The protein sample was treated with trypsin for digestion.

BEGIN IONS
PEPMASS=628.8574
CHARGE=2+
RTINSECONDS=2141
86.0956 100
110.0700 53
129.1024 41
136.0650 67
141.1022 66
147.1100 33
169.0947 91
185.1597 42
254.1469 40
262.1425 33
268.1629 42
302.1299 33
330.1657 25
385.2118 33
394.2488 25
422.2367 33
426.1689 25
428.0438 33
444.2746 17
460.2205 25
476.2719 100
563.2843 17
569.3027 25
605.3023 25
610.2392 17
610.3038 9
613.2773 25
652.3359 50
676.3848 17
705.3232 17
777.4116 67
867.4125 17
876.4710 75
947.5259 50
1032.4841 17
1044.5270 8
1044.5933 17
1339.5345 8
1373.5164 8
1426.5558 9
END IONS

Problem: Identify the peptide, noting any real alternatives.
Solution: IVPAVTAETLDK
P(correct): 0.99

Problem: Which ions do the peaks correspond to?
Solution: imm. L/I 86.10; y1-18 129.10; y1 147.11; a2 185.16; y2 262.14; internal VPA 268.16; internal TAE 302.13; y6-17^2+ 330.17; y4 476.27; internal PAVTAE 569.30; y5 605.30; y7 777.41; y8 876.47; y9 947.53; y10 1044.53

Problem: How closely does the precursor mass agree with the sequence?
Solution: The m/z calculates to 628.8585, so the error is -1.7 ppm.

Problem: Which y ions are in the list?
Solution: y1, y2, y4, y5, y7, y8, y9 and y10.

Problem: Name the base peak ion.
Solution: The signal at m/z 476.2719 is annotated y4: the last 4 residues (TLDK), charge 1+.

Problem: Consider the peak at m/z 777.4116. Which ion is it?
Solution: m/z 777.4116 is y7: the last 7 residues (TAETLDK), charge 1+.